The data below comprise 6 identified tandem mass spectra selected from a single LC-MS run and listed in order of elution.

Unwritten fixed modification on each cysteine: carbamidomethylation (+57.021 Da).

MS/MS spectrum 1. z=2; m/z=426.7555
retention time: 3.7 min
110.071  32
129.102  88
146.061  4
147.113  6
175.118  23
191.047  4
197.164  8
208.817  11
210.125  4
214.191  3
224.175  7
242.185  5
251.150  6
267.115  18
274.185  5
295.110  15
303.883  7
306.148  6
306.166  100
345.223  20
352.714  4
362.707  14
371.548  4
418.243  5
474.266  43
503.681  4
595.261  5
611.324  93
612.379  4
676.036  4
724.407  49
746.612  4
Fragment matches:
ion	m/z
y1 +R	175.118
y2 +V	274.185
y3 +A	345.223
y4 +E	474.266
y5 +H	611.324
y5++	306.166
y6 +L	724.407
y6++	362.707
b2 +KL	242.185
b2-H2O	224.175
a2	214.191
p-NH3++	418.243
int. LH	251.150
immonium H	110.071
First choice: KLHEAVR
Est. probability: 99%

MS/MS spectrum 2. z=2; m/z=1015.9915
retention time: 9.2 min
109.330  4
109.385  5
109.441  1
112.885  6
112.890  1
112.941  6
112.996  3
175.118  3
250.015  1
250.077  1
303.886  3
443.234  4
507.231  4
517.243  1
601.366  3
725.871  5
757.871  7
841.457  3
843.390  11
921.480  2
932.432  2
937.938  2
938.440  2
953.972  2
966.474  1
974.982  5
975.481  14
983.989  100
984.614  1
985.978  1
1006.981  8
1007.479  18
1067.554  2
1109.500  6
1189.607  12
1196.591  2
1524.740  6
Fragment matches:
ion	m/z
y1 +R	175.118
y4 +M(+15.99)AN	507.231
y13++	757.871
b4	517.243
b7 +PVK	841.457
b9 +PE	1067.554
b10 +E	1196.591
b13 +GRD	1524.740
y4-CH4SO	443.234
y13-CH4SO++	725.871
b8-NH3	921.480
p-CH4SO++	983.989
p-H2O++	1006.981
p-NH3++	1007.479
First choice: MKQEPVKPEEGRDM(+15.99)ANR
Est. probability: 90%

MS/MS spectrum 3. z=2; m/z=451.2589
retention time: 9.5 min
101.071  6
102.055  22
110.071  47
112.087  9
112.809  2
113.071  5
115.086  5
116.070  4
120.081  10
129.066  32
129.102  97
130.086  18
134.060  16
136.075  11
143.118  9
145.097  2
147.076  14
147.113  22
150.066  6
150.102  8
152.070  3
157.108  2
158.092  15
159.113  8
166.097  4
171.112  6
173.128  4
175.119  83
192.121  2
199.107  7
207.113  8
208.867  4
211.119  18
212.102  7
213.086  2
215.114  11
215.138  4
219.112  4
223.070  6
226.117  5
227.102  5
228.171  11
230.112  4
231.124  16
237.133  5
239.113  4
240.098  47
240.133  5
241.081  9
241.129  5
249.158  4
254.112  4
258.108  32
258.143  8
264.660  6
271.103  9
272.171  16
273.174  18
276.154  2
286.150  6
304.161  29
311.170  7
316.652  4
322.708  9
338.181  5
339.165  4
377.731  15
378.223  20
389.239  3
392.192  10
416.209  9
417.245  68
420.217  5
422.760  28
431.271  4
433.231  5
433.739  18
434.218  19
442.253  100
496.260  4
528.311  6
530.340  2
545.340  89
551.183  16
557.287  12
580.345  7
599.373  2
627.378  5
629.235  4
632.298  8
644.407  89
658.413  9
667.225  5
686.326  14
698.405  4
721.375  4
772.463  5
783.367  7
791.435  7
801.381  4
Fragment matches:
ion	m/z
y1 +R	175.119
y2 +E	304.161
y3 +I	417.245
y4 +K	545.340
y4++	273.174
y5 +V	644.407
y5++	322.708
y6 +Q	772.463
b2 +EQ	258.108
y1-H2O	157.108
y1-NH3	158.092
y2-H2O	286.150
y4-NH3	528.311
y4-NH3++	264.660
y5-NH3	627.378
y6-H2O++	377.731
y6-NH3++	378.223
b2-H2O	240.098
b2-NH3	241.081
b3-H2O	339.165
b5-H2O	580.345
a1	102.055
a2	230.112
p-H2O++	442.253
int. VK	228.171
immonium Q	101.071
immonium R-NH3	112.087
First choice: EQVKIER
Est. probability: 99%

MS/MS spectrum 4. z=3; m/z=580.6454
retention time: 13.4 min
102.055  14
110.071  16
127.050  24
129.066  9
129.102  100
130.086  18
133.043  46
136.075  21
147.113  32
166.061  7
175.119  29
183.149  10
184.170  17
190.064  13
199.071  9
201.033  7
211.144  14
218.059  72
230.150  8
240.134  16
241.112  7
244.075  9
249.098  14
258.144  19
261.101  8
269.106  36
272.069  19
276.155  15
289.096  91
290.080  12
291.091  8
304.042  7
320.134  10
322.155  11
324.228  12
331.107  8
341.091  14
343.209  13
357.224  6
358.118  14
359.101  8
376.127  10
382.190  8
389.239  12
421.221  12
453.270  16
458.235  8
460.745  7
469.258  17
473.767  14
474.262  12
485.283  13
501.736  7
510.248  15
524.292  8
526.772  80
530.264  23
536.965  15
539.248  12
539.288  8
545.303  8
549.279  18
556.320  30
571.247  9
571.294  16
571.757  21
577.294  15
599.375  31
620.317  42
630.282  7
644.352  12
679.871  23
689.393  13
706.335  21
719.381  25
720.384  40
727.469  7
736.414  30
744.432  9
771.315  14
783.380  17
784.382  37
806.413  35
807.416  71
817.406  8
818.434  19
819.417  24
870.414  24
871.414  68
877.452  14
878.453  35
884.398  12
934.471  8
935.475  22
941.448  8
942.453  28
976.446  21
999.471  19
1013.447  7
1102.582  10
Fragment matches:
ion	m/z
y1 +R	175.119
y4 +DLA	474.262
y5 +A	545.303
y7 +AK	744.432
y10 +TEQ	1102.582
y12++ +GK	644.352
y13++ +A	679.871
y14++ +L	736.414
y15+++ +H	536.965
b2 +MH	269.106
b3 +L	382.190
b5 +AG	510.248
a2	241.112
immonium E	102.055
immonium H	110.071
First choice: MHLAGKTEQAKADLAR
Est. probability: 90%
Probable co-eluting peptide: CGASYAQVM(+15.99)R (2+), giving b2 218.059, b3 289.096, y2 322.155, b4 376.127, y3 421.221, y4 549.279, y5 620.317, y6 783.380, y7 870.414, y8 941.448

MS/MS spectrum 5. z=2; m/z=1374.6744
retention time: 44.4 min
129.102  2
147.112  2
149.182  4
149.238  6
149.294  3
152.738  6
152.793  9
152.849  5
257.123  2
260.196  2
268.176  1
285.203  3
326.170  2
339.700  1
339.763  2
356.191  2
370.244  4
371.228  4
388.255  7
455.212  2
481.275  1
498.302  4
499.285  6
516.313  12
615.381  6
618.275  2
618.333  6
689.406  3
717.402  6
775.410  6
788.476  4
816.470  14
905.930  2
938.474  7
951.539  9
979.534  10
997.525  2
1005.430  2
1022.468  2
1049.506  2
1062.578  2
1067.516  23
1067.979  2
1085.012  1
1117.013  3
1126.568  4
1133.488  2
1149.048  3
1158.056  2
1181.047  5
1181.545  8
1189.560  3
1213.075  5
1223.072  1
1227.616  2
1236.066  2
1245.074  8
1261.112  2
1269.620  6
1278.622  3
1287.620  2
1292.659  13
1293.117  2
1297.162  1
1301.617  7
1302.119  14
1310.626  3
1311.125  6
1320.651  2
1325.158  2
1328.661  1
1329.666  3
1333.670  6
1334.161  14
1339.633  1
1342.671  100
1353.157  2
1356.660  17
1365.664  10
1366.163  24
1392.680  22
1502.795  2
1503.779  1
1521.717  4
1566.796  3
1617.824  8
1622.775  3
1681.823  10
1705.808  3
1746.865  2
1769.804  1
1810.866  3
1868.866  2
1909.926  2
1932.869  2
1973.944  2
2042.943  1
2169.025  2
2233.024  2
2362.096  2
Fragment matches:
ion	m/z
y1 +K	147.112
y2 +L	260.196
y3 +Q	388.255
y4 +Q	516.313
y5 +V	615.381
y6 +C	775.410
y7 +Y	938.474
y8 +E	1067.516
y11 +PID	1392.680
y12 +E	1521.717
y13 +T	1622.775
y14 +M(+15.99)	1769.804
y15 +Y	1932.869
y21++	1310.626
b2 +KR	285.203
b5 +GFE	618.333
b6 +V	717.402
b7 +V	816.470
b8 +Y	979.534
b9 +M(+15.99)	1126.568
b10 +T	1227.616
b11 +E	1356.660
b13 +PI	1566.796
b14 +D	1681.823
b15 +E	1810.866
b15++	905.930
b18 +YCV	2233.024
b18++	1117.013
b19++ +Q	1181.047
b20++ +Q	1245.074
b21++ +L	1301.617
y1-H2O	129.102
y3-H2O	370.244
y3-NH3	371.228
y4-H2O	498.302
y4-NH3	499.285
y8-H2O	1049.506
y14-CH4SO	1705.808
y15-CH4SO	1868.866
y21-CH4SO++	1278.622
y21-NH3++	1302.119
b2-NH3	268.176
b11-CH4SO	1292.659
b11-NH3	1339.633
b13-CH4SO	1502.795
b14-CH4SO	1617.824
b15-CH4SO	1746.865
b16-CH4SO	1909.926
b18-CH4SO	2169.025
b20-H2O++	1236.066
a6	689.406
a7	788.476
a8	951.539
a11	1328.661
p-CH4SO++	1342.671
p-H2O++	1365.664
p-NH3++	1366.163
int. QQ	257.123
int. PID	326.170
int. VQQ	356.191
int. EPID	455.212
int. PIDEY	618.275
b19++ isotope	1181.545
y21++ isotope	1311.125
First choice: KRGFEVVYM(+15.99)TEPIDEYCVQQLK
Est. probability: 99%

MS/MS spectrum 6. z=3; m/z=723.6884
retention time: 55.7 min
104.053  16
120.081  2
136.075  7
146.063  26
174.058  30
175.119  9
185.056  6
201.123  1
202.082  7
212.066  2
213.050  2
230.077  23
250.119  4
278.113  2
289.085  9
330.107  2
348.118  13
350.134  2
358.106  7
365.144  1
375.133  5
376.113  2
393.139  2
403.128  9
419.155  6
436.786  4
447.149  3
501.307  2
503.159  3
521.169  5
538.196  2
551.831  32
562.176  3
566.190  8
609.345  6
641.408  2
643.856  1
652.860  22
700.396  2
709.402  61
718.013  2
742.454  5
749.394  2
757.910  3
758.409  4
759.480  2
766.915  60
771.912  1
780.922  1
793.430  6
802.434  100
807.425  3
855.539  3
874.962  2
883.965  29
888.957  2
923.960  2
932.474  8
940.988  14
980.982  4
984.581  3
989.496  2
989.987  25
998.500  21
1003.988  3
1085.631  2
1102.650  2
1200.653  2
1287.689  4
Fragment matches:
ion	m/z
y1 +R	175.119
y6	759.480
y7++ +L	436.786
y8++ +E	501.307
y9 +T	1102.650
y9++	551.831
y10++ +D	609.345
y11++ +S	652.860
y12++ +L	709.402
y13++ +D	766.915
y14++ +A	802.434
y15++ +Y	883.965
y16++ +N	940.988
y17++ +D	998.500
b1 +(+42.01)-M	174.058
b2 +D	289.085
b3 +N	403.128
b4 +Y	566.190
y5-NH3	641.408
y6-NH3	742.454
y7-NH3	855.539
y8-NH3	984.581
y9-NH3	1085.631
y10-NH3	1200.653
y11-NH3	1287.689
y11-H2O++	643.856
y12-H2O++	700.396
y13-H2O++	757.910
y13-NH3++	758.409
y14-H2O++	793.430
y15-H2O++	874.962
y16-NH3++	932.474
y17-H2O++	989.496
y17-NH3++	989.987
a1	146.063
a3	375.133
a4	538.196
p-NH3+++	718.013
int. LS	201.123
int. DN-CO	202.082
int. DN	230.077
int. NY-CO	250.119
int. NY	278.113
int. YAD	350.134
int. DNY	393.139
immonium M	104.053
immonium Y	136.075
First choice: (+42.01)-MDNYADLSDTELTTLLRR
Est. probability: 99%

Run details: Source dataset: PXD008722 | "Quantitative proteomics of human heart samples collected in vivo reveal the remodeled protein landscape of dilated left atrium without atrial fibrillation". Sample species: Homo sapiens. Deep label-free proteomics of cardiac biopsies taken during mitral valve surgery from patients with mitral valve regurgitation and dilated left atrium but no atrial fibrillation, comparing right atrium, left atrium and left ventricle. These runs cover only right atrial biopsies from three individuals, each pre-fractionated into 12 high-pH fractions. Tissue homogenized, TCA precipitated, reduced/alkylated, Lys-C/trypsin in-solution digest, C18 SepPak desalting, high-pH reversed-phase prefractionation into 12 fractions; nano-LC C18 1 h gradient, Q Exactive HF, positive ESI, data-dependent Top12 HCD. Recorded for this sample: material: right atrium biopsy; clinical group: mitral valve regurgitation; fraction: 8. The proteins had been digested by trypsin. Precursors were fragmented using HCD.